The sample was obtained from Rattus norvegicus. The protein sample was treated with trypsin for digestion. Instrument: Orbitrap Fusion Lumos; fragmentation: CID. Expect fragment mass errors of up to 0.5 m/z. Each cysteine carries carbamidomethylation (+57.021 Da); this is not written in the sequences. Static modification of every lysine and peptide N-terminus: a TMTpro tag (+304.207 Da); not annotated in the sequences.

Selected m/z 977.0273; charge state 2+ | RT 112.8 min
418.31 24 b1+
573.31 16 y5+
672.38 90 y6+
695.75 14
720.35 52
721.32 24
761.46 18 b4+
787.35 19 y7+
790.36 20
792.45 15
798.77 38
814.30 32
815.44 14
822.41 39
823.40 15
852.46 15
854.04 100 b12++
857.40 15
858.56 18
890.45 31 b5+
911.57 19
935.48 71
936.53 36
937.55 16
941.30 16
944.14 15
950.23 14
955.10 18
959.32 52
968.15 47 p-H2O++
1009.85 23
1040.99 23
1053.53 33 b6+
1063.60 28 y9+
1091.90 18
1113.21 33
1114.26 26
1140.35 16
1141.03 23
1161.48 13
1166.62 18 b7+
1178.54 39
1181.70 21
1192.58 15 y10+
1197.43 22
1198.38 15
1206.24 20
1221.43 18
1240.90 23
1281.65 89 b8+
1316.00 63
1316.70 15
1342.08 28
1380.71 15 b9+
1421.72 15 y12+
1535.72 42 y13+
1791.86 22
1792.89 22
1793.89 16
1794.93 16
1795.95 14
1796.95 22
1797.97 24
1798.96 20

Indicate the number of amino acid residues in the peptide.
14 residues long.

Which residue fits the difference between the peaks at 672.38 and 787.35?
Observed 114.97, residue mass 115.03, matched to aspartate (D).

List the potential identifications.
INTQEYLDVLGRPM, 99%

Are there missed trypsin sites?
No missed cleavages.

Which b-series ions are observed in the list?
b1, b4, b5, b6, b7, b8, b9 and b12.

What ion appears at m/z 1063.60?
m/z 1063.60 is labelled y9+, which refers to the last 9 residues (YLDVLGRPM), charge 1+.